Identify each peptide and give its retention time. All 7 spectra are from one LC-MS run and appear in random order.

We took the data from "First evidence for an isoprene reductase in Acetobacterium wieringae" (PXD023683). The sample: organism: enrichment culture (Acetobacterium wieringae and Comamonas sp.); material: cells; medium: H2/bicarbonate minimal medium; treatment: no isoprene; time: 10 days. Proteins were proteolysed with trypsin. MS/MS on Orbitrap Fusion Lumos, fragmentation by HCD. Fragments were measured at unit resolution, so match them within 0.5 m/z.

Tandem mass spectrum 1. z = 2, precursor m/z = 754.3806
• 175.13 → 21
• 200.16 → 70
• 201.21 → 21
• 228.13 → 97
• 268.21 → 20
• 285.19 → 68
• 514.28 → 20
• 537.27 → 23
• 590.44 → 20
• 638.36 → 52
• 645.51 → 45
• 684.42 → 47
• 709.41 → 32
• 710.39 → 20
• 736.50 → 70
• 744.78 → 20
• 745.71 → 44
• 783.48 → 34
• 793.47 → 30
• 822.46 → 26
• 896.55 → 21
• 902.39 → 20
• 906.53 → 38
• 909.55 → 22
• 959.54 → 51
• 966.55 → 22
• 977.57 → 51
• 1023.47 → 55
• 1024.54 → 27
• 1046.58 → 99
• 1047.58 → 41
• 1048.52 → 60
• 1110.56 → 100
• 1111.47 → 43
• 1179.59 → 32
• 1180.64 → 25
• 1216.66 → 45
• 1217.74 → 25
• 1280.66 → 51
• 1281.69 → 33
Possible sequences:
* NLGLSGGSLATSM(+15.99)QR - 0.99
Marked peaks:
- 175.13: y1
- 200.16: a2
- 228.13: b2
- 268.21: b3-17
- 285.19: b3
- 514.28: a6
- 537.27: y4
- 638.36: y5
- 709.41: y6
- 745.71: parent-18^2
- 822.46: y7
- 909.55: y8
- 966.55: y9
- 1023.47: y10
- 1024.54: y10 isotope
- 1110.56: y11
- 1111.47: y11 isotope
- 1280.66: y13
- 1281.69: y13 isotope
RT: 29.9 min

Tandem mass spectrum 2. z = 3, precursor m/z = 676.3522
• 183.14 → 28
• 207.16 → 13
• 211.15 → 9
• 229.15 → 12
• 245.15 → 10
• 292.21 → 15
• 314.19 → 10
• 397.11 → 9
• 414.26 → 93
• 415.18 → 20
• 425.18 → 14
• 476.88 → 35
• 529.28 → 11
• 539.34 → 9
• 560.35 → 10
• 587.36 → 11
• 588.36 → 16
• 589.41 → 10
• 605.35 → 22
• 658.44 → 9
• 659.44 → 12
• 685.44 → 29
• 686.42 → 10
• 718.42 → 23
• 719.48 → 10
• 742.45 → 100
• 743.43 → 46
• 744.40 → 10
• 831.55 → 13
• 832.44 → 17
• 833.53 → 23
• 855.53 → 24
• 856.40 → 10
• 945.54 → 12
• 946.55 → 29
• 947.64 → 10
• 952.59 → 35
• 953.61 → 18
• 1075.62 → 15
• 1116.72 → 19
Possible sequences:
* QAELYLLDEPIGGVDPAAR - 0.99
Marked peaks:
- 183.14: b2-17
- 229.15: y2-17
- 414.26: y4
- 415.18: y4 isotope
- 425.18: b4-17
- 476.88: y10^2
- 529.28: y5
- 588.36: b5-17
- 605.35: b5
- 685.44: y7
- 686.42: y7 isotope
- 718.42: b6
- 719.48: b6 isotope
- 742.45: y8
- 743.43: y8 isotope
- 831.55: b7
- 855.53: y9
- 856.40: y9 isotope
- 946.55: b8
- 947.64: b8 isotope
- 952.59: y10
- 953.61: y10 isotope
- 1075.62: b9
RT: 39.4 min

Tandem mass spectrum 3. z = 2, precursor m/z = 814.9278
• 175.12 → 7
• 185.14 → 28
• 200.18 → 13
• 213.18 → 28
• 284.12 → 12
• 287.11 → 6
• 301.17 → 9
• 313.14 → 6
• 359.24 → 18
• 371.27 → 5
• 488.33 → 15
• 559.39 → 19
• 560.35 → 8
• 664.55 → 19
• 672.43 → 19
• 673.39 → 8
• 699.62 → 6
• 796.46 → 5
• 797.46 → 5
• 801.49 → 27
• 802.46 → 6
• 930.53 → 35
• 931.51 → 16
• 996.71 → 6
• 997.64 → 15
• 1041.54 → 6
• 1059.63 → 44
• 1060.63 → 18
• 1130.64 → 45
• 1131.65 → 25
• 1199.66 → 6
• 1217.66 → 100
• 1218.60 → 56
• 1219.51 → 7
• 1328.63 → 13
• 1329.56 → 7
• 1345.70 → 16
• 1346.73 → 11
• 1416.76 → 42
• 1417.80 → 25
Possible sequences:
* VLAQSAEEELAEAIR - 0.99
Marked peaks:
- 175.12: y1
- 185.14: a2
- 213.18: b2
- 284.12: b3
- 359.24: y3
- 488.33: y4
- 559.39: y5
- 560.35: y5 isotope
- 664.55: y12-18^2
- 672.43: y6
- 801.49: y7
- 802.46: y7 isotope
- 930.53: y8
- 931.51: y8 isotope
- 1041.54: y9-18
- 1059.63: y9
- 1060.63: y9 isotope
- 1130.64: y10
- 1131.65: y10 isotope
- 1199.66: y11-18
- 1217.66: y11
- 1218.60: y11 isotope
- 1328.63: y12-17
- 1329.56: y12-17 isotope
- 1345.70: y12
- 1346.73: y12 isotope
- 1416.76: y13
- 1417.80: y13 isotope
RT: 37.4 min

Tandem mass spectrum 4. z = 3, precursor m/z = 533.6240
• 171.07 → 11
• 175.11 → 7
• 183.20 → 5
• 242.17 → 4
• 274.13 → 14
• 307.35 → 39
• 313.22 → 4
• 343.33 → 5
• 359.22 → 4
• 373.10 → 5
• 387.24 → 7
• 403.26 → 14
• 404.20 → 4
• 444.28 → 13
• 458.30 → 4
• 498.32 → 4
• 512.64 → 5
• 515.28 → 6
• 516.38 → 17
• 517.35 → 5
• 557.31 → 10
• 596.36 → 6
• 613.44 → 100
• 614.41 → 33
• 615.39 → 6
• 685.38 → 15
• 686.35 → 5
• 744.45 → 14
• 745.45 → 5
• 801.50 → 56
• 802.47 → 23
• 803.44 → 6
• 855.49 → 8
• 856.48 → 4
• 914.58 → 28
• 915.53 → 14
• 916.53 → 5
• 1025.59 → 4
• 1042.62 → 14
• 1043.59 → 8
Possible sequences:
* AVSDAIQLGMPLVER - 0.99
Marked peaks:
- 171.07: b2
- 175.11: y1
- 307.35: y5^2
- 343.33: b7^2
- 403.26: y3
- 404.20: y3 isotope
- 444.28: b5
- 498.32: y4-18
- 516.38: y4
- 517.35: y4 isotope
- 557.31: b6
- 596.36: y5-17
- 613.44: y5
- 614.41: y5 isotope
- 685.38: b7
- 686.35: b7 isotope
- 744.45: y6
- 745.45: y6 isotope
- 801.50: y7
- 802.47: y7 isotope
- 855.49: b9
- 856.48: b9 isotope
- 914.58: y8
- 915.53: y8 isotope
- 1025.59: y9-17
- 1042.62: y9
- 1043.59: y9 isotope
RT: 38.1 min

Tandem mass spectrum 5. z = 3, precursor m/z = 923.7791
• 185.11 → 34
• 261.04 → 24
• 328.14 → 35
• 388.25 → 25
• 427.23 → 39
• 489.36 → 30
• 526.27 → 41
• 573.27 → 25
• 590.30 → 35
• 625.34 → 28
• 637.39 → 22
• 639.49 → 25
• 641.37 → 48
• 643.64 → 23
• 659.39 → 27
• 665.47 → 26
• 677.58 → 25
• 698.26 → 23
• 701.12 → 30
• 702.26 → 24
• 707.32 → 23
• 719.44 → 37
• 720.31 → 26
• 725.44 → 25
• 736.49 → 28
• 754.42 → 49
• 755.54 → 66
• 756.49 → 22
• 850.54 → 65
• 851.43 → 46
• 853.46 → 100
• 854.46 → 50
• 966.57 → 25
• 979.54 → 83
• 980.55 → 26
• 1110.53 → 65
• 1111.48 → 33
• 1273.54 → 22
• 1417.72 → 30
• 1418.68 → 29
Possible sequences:
* VIDPVTEVIQEEGSYMEMETTQIK - 0.99
Marked peaks:
- 185.11: a2
- 328.14: b3
- 388.25: y3
- 427.23: b8^2
- 489.36: y4
- 573.27: y5-17
- 590.30: y5
- 625.34: b6
- 637.39: y10^2
- 719.44: y6
- 736.49: b7-18
- 754.42: b7
- 850.54: y7
- 851.43: y7 isotope
- 853.46: b8
- 854.46: b8 isotope
- 966.57: b9
- 979.54: y8
- 980.55: y8 isotope
- 1110.53: y9
- 1111.48: y9 isotope
- 1273.54: y10
- 1417.72: y12
- 1418.68: y12 isotope
RT: 43.6 min

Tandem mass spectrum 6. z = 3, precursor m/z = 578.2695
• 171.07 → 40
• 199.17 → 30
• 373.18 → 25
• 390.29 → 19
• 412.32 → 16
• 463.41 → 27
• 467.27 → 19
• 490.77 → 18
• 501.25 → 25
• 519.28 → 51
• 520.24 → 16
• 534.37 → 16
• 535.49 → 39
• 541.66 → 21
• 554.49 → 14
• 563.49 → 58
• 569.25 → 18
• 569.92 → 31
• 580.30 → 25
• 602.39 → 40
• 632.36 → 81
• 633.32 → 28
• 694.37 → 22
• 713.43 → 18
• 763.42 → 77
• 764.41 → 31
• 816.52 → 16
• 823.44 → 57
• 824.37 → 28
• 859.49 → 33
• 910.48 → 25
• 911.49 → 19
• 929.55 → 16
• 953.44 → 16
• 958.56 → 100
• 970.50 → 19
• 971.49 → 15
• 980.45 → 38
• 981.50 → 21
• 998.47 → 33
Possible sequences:
* NTHNINEFMIEQDK - 0.99
Marked peaks:
- 373.18: y3-17
- 390.29: y3
- 412.32: b7^2
- 467.27: b4
- 501.25: y4-18
- 519.28: y4
- 580.30: b5
- 632.36: y5
- 633.32: y5 isotope
- 694.37: b6
- 763.42: y6
- 764.41: y6 isotope
- 823.44: b7
- 824.37: b7 isotope
- 910.48: y7
- 953.44: b8-17
- 970.50: b8
- 971.49: b8 isotope
RT: 30.4 min

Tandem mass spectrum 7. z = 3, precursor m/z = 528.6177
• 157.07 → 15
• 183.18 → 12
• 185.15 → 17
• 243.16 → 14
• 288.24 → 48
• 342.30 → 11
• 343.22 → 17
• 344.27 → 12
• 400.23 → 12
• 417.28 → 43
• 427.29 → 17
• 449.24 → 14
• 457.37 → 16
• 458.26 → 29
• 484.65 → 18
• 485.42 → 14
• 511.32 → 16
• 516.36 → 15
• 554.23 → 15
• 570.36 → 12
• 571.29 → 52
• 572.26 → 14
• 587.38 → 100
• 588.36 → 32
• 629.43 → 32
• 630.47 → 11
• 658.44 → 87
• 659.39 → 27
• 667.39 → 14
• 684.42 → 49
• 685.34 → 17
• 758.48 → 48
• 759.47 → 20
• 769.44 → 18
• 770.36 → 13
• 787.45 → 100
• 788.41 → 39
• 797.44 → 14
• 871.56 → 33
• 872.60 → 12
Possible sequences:
* INDLDIIEAGLNQR - 0.99
Marked peaks:
- 157.07: y1-18
- 343.22: b3
- 400.23: y3-17
- 417.28: y3
- 554.23: b5-17
- 570.36: y5-17
- 571.29: b5
- 572.26: b5 isotope
- 587.38: y5
- 588.36: y5 isotope
- 658.44: y6
- 659.39: y6 isotope
- 667.39: b6-17
- 684.42: b6
- 685.34: b6 isotope
- 787.45: y7
- 788.41: y7 isotope
- 797.44: b7
RT: 38.5 min